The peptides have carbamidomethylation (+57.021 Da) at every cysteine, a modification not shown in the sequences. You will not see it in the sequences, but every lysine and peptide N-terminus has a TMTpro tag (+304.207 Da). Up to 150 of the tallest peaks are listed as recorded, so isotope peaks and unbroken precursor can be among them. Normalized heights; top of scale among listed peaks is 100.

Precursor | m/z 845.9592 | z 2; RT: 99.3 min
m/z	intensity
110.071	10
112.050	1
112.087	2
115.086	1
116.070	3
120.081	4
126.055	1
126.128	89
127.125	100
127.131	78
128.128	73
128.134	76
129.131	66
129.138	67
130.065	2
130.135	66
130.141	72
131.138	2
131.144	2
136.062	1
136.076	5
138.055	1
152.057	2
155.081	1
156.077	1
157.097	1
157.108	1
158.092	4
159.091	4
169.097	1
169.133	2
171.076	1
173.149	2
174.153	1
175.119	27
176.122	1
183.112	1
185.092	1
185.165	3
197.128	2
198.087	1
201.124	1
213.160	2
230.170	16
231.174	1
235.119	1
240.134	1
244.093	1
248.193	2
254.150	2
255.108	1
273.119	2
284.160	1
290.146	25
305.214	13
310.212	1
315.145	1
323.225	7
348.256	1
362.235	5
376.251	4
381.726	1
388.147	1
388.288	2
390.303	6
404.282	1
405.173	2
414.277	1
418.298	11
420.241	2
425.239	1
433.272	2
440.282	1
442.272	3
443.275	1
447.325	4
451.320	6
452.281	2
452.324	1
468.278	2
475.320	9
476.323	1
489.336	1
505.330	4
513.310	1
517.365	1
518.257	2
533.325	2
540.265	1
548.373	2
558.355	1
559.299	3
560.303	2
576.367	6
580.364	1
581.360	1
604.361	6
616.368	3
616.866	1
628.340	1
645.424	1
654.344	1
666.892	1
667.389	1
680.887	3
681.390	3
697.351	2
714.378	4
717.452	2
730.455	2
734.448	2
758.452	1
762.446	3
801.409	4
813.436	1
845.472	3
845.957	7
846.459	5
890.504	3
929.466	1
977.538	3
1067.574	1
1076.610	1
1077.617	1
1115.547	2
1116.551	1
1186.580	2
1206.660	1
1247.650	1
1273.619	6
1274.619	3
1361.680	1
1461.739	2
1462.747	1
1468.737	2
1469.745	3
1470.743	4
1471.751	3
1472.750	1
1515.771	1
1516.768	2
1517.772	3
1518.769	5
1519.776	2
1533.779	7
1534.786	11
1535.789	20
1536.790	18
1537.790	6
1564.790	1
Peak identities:
| m/z | ion |
|---|---|
| 175.119 | y1 +R |
| 290.146 | y2 +D |
| 405.173 | y3 +D |
| 518.257 | y4 +L |
| 714.378 | y6 +PV |
| 801.409 | y7 +S |
| 929.466 | y8 +Q |
| 1115.547 | y9 +W |
| 1186.580 | y10 +A |
| 1273.619 | y11 +S |
| 418.298 | b1 +I |
| 505.330 | b2 +S |
| 576.367 | b3 +A |
| 762.446 | b4 +W |
| 890.504 | b5 +Q |
| 977.538 | b6 +S |
| 157.108 | y1-H2O |
| 158.092 | y1-NH3 |
| 273.119 | y2-NH3 |
| 388.147 | y3-NH3 |
| 697.351 | y6-NH3 |
| 558.355 | b3-H2O |
| 390.303 | a1 |
| 548.373 | a3 |
| 734.448 | a4 |
| 845.957 | prec++ |
| 284.160 | int. SPV |
| 310.212 | int. PVL |
| 425.239 | int. PVLD |
| 540.265 | int. PVLDD |
| 112.087 | Imm-R-NH3 |
| 159.091 | Imm-W |
| 305.214 | tag ion |
| 126.128 | reporter |
| 127.125 | reporter |
| 127.131 | reporter |
| 128.128 | reporter |
| 128.134 | reporter |
| 129.131 | reporter |
| 129.138 | reporter |
| 130.135 | reporter |
| 130.141 | reporter |
| 131.138 | reporter |
| 131.144 | reporter |
| 176.122 | y1 iso1 |
| 846.459 | prec++ iso1 |
| 1116.551 | y9 iso1 |
| 1274.619 | y11 iso1 |
Proposed peptides: {"ISAWQSPVLDDR": "confident"}
Molecular formula: C69[13C]7H120N18[15N]2O23
Calculated mass: 1689.9011 Da
Precursor mass error: +1.6 ppm
Intensity explained: 75%
Cleavages seen: 10 of 11
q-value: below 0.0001
Protein match: Non-lysosomal glucosylceramidase (GBA2, Q9HCG7)
Position in protein: 459-470
Organism: Homo sapiens
Precursor neutral mass: 1689.904 Da
Order not fixed by the main ion series: P7-V8

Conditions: Derived from Homo sapiens. Digestion of the proteins employed trypsin. Fragment spectra were generated by HCD and measured on Orbitrap Exploris 480.